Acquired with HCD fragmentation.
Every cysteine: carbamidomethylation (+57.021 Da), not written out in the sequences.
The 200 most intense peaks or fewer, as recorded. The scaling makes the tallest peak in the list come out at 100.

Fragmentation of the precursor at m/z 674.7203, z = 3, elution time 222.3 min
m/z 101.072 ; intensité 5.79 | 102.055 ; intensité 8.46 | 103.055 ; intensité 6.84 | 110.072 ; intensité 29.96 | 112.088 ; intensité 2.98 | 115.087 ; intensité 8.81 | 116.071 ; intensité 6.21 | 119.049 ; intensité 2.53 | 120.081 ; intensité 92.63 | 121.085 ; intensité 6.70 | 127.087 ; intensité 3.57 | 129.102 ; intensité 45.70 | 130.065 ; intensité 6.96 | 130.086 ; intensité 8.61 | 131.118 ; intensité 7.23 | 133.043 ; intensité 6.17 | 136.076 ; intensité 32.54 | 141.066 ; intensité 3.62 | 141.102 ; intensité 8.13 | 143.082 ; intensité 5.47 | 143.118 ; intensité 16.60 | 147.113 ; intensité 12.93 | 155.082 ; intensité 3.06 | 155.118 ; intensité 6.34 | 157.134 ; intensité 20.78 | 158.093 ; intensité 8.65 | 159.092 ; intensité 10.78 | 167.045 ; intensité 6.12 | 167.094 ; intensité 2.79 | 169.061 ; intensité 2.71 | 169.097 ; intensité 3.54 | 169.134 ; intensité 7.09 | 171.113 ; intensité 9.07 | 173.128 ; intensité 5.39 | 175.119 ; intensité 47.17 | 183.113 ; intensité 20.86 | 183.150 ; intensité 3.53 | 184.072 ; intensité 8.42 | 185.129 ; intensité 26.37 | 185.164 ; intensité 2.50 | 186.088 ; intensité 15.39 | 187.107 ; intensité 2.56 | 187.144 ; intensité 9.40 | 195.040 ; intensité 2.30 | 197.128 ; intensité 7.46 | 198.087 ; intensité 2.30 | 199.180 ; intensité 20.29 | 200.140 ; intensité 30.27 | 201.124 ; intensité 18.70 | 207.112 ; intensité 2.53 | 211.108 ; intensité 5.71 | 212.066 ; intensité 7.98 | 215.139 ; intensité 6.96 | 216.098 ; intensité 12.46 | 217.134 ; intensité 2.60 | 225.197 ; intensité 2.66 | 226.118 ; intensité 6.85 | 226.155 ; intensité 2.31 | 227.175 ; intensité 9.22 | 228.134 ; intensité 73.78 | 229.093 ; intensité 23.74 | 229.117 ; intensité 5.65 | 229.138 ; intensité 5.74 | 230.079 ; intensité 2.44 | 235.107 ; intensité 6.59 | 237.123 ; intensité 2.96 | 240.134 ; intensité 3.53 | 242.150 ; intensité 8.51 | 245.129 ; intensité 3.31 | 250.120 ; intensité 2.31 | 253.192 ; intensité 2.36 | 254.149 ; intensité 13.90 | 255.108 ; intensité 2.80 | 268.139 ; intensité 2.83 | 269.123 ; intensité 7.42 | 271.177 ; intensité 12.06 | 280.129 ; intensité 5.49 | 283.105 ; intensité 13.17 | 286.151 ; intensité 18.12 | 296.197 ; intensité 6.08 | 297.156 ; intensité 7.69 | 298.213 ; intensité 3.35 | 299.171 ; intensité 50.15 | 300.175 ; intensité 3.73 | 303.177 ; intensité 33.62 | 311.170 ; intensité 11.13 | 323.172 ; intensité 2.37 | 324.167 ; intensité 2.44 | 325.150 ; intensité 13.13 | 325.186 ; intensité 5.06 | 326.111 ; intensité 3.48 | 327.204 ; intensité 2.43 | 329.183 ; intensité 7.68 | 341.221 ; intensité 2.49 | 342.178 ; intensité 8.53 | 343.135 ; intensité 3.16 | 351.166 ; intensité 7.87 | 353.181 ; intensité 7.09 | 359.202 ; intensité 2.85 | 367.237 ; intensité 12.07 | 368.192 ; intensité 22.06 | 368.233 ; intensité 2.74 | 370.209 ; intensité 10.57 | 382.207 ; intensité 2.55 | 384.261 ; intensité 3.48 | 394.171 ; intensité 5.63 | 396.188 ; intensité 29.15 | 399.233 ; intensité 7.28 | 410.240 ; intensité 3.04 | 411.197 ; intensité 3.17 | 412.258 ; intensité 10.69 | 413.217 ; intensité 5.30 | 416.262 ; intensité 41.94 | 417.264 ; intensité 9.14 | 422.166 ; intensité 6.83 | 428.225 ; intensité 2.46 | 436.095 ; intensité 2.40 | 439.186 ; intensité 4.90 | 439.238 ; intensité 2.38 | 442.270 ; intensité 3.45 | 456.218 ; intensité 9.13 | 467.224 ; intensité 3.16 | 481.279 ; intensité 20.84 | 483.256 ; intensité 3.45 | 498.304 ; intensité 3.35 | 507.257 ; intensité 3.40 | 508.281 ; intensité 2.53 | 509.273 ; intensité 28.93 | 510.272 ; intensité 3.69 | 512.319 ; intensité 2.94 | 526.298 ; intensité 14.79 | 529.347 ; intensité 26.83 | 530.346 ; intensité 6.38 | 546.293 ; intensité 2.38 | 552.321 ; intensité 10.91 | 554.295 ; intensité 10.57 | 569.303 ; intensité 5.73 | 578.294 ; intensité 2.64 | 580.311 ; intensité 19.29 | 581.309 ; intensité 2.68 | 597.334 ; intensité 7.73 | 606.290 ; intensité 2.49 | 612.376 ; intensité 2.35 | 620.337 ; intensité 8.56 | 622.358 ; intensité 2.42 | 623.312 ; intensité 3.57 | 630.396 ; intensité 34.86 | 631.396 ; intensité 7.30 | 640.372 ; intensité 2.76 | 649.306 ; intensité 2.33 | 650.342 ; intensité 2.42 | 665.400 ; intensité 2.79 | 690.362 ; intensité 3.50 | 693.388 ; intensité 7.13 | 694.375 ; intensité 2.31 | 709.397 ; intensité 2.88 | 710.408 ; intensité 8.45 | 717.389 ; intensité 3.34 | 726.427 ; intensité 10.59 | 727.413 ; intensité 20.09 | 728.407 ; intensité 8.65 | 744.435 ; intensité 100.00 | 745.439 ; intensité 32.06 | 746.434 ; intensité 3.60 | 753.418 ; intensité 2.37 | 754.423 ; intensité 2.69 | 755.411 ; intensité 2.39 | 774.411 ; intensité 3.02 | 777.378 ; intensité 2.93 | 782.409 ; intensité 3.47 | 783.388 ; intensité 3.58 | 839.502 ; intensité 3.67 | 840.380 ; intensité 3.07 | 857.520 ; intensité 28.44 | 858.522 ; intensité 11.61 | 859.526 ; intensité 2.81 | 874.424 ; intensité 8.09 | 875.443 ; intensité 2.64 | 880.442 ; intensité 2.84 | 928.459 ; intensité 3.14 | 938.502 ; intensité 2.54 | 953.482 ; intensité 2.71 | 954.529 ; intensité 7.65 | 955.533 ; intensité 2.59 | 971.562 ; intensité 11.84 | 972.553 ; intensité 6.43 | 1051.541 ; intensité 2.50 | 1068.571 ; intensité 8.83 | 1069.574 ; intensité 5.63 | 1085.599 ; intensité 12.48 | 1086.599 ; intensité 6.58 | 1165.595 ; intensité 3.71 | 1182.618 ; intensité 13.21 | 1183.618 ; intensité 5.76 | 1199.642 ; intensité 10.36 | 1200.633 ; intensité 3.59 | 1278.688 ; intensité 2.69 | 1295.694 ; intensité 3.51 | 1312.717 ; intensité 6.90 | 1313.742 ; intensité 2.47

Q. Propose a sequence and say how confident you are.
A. GGLANIAILNNNLNTLIQR (confidence 99%)

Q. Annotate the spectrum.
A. 101.072 (imm. Q), 112.088 (imm. R-NH3), 143.118 (internal GL-CO), 157.134 (internal LA-CO), 158.093 (y1-NH3), 171.113 (internal GL), 175.119 (y1), 185.129 (internal LA), 186.088 (internal AN), 187.144 (internal TL-CO), 197.128 (internal TL-H2O), 198.087 (internal NT-H2O), 199.180 (internal IL-CO), 200.140 (a3), 215.139 (internal TL), 216.098 (internal NT), 227.175 (internal IL), 228.134 (b3), 229.093 (internal NN), 229.138 (b3 isotope), 242.150 (internal IQ), 271.177 (a4), 286.151 (y2-NH3), 298.213 (internal IAI), 299.171 (b4), 300.175 (b4 isotope), 303.177 (y2), 311.170 (internal LNT-H2O), 329.183 (internal LNT), 341.221 (internal ILN), 342.178 (internal LNN), 343.135 (internal NNN), 370.209 (internal ANIA), 396.188 (b5-NH3), 399.233 (y3-NH3), 412.258 (internal LANI), 413.217 (b5), 416.262 (y3), 417.264 (y3 isotope), 456.218 (internal LNNN), 498.304 (a6), 508.281 (b6-H2O), 509.273 (b6-NH3), 510.272 (b6-NH3 isotope), 512.319 (y4-NH3), 526.298 (b6), 529.347 (y4), 530.346 (y4 isotope), 580.311 (b7-NH3), 581.309 (b7-NH3 isotope), 597.334 (b7), 612.376 (y5-H2O), 630.396 (y5), 631.396 (y5 isotope), 693.388 (b8-NH3), 710.408 (b8), 726.427 (y6-H2O), 727.413 (y6-NH3), 744.435 (y6), 745.439 (y6 isotope), 839.502 (y7-H2O), 857.520 (y7), 858.522 (y7 isotope), 859.526 (y7 2nd isotope), 954.529 (y8-NH3), 955.533 (y8-NH3 isotope), 971.562 (y8), 1068.571 (y9-NH3), 1069.574 (y9-NH3 isotope), 1085.599 (y9), 1086.599 (y9 isotope), 1182.618 (y10-NH3), 1183.618 (y10-NH3 isotope), 1199.642 (y10), 1295.694 (y11-NH3), 1312.717 (y11)

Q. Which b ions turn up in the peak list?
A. b3, b4, b5, b6, b7 and b8.